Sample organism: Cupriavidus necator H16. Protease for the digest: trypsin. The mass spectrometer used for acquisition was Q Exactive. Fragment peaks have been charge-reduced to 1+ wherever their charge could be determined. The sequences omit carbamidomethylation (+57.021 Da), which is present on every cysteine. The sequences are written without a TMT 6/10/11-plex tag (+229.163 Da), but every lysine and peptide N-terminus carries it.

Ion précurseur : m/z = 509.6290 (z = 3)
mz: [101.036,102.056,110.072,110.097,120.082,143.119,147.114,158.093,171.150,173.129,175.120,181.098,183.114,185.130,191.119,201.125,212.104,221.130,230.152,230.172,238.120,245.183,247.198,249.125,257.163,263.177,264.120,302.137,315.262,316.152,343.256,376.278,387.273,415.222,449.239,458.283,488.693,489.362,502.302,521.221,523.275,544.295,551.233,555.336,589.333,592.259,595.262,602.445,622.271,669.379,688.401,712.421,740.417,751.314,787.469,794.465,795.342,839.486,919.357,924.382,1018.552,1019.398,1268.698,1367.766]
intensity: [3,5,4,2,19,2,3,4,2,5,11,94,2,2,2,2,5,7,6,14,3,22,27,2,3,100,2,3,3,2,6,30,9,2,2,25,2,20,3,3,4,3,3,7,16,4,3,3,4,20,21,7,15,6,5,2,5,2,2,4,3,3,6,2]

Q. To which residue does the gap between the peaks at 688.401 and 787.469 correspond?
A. The match is valine (V): gap 99.068, residue mass 99.068.

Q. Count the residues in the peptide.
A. Residues: 12.

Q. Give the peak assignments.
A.
175.120 → y1
387.273 → y3
502.302 → y4
589.333 → y5
688.401 → y6
787.469 → y7
343.256 → b1
458.283 → b2
555.336 → b3
669.379 → b4
740.417 → b5
839.486 → b6
158.093 → y1-NH3
257.163 → y2-NH3
315.262 → a1
712.421 → a5
302.137 → internal VSD
316.152 → internal SDL
415.222 → internal VSDL
230.172 → whole tag

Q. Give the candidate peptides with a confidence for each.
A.
1) IDPNAVVSDLVR: very strong

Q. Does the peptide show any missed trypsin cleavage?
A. No, none.

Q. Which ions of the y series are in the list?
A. y1, y3, y4, y5, y6 and y7.